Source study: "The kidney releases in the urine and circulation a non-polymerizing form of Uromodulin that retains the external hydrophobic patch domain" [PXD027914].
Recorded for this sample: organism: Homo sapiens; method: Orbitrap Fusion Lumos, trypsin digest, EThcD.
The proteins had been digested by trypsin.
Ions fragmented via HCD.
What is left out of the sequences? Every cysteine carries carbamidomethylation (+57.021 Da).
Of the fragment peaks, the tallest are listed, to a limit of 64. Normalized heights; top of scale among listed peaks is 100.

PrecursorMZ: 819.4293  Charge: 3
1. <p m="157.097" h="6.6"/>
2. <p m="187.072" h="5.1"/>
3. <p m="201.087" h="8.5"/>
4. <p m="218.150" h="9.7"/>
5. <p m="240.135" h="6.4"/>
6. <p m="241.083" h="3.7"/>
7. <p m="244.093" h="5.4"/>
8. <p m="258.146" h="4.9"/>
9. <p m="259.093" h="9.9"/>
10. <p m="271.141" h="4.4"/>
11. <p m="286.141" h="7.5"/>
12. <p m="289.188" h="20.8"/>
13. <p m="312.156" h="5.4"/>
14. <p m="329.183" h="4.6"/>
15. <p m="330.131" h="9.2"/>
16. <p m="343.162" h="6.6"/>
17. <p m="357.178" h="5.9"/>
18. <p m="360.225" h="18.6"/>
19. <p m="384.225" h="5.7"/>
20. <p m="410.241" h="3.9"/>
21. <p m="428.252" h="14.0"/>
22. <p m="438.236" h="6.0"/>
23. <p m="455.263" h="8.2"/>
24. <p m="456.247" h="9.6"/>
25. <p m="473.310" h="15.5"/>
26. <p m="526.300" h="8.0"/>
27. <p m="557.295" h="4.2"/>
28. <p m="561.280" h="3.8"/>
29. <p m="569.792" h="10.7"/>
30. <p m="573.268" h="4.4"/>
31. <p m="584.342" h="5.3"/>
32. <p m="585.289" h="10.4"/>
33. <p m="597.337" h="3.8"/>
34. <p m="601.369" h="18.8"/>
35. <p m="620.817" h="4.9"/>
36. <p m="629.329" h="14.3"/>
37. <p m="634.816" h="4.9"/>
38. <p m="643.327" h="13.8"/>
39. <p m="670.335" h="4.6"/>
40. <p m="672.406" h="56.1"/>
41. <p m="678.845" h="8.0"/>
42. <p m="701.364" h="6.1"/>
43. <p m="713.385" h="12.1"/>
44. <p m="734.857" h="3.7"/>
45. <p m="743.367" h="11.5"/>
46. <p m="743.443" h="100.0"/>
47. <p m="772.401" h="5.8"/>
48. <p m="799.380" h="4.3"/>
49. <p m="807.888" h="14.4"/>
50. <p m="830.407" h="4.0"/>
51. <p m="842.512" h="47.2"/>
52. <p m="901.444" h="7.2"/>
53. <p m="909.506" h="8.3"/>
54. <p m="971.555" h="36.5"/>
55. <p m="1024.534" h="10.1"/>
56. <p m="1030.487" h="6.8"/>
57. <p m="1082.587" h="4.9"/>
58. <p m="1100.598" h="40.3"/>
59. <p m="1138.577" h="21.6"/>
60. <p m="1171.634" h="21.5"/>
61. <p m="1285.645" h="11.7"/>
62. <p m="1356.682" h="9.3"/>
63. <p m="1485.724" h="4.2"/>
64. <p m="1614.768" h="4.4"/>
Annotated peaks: 157.097 (b2), 187.072 (GE internal), 201.087 (AE internal), 218.150 (y2), 241.083 (EE-18 internal), 244.093 (GEG internal), 258.146 (a3), 259.093 (EE internal), 271.141 (AAQ internal), 286.141 (b3), 289.188 (y3), 312.156 (PVD internal), 330.131 (AEE internal), 343.162 (b4), 357.178 (GEGI internal), 360.225 (y4), 384.225 (AAQL internal), 428.252 (a5), 438.236 (b5-18), 456.247 (b5), 473.310 (y5), 557.295 (a6), 561.280 (b11-17^2), 569.792 (b11^2), 573.268 (PVDNF internal), 584.342 (y6-17), 585.289 (b6), 601.369 (y6), 634.816 (b12-17^2), 643.327 (b12^2), 670.335 (b13-17^2), 672.406 (y7), 678.845 (b13^2), 713.385 (b7), 734.857 (b14-17^2), 743.367 (b14^2), 743.443 (y8), 799.380 (b15-17^2), 807.888 (b15^2), 842.512 (y9), 909.506 (b9), 971.555 (y10), 1024.534 (b10), 1082.587 (y11-18), 1100.598 (y11), 1138.577 (b11), 1171.634 (y12), 1285.645 (b12), 1356.682 (b13), 1485.724 (b14), 1614.768 (b15)
Possible peptides:
- VGEGIEKPVDNFAEEVAAQLAAAK (confidence 99%)
Modified residues: none
Chemical formula: C108H174N28O37
Precursor mass error: +2.7 ppm
Share of listed intensity explained: 89%
Backbone bonds with an ion: 20 of 23
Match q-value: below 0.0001
Neutral mass: 2455.266 Da